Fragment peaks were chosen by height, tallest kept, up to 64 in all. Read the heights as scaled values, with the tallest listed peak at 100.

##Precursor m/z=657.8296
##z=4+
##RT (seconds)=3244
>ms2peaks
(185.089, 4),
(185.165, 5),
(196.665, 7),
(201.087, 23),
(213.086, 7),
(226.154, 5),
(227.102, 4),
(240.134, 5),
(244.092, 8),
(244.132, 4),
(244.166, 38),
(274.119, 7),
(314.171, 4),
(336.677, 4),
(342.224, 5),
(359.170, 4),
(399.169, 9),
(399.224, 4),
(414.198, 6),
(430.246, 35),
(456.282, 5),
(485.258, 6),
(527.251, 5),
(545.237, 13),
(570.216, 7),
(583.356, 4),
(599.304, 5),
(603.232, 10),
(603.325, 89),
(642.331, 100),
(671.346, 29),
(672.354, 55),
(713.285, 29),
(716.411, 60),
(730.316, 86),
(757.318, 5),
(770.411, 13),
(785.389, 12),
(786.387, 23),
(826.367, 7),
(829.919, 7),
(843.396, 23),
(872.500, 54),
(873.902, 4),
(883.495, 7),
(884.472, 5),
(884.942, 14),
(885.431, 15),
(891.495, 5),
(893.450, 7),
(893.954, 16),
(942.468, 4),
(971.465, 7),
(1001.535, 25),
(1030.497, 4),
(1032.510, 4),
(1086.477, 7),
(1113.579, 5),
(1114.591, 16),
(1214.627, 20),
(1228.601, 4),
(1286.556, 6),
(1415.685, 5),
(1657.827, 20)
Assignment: KDWDNALQDAEKTTEIKPDWPK
Match probability: 99%
Competing matches: nothing close
Monoisotopic mass: 2627.2867 Da
Mass error: +1.0 ppm
Matched intensity: 47%
Bond coverage: 14 of 21
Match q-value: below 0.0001
Protein's organism: Sordaria macrospora
Neutral mass: 2627.289 Da
Stretches of unproven order: K1-D2, W3-D4, N5-A6, A10-E11, T14-E15, P18-D19, P21-K22
Assigned peaks: y2 at 244.166; y3 at 430.246; y5 at 642.331; y6 at 770.411; y7 at 883.495; y9 at 1113.579; y10 at 1214.627; y14 at 1657.827; y15++ at 893.450; b2 at 244.132; b4 at 545.237; b6 at 730.316; b7 at 843.396; b8 at 971.465; b9 at 1086.477; b11 at 1286.556; y2-H2O at 226.154; y4-H2O at 527.251; y10-NH3++ at 599.304; y15-NH3++ at 884.942; b2-NH3 at 227.102; b6-NH3 at 713.285; b7-NH3 at 826.367; internal PD at 213.086; internal QD at 244.092; internal DNAL at 414.198
Probable co-eluting peptide: AELEGVLPPAYR (2+), giving b2 at 201.087; b3 at 314.171; y5 at 603.325; y6 at 716.411; y8 at 872.500; y9 at 1001.535

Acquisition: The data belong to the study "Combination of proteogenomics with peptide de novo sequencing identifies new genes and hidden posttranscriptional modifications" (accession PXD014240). The material is from Sordaria macrospora. Conditions of this sample: strain: R19027 (wild type); genotype: wild type; genome: PRJNA391581; material: mycelium; time: 7 days; medium: BMM liquid medium; method: trypsin digestion, pH 8. Digested with trypsin.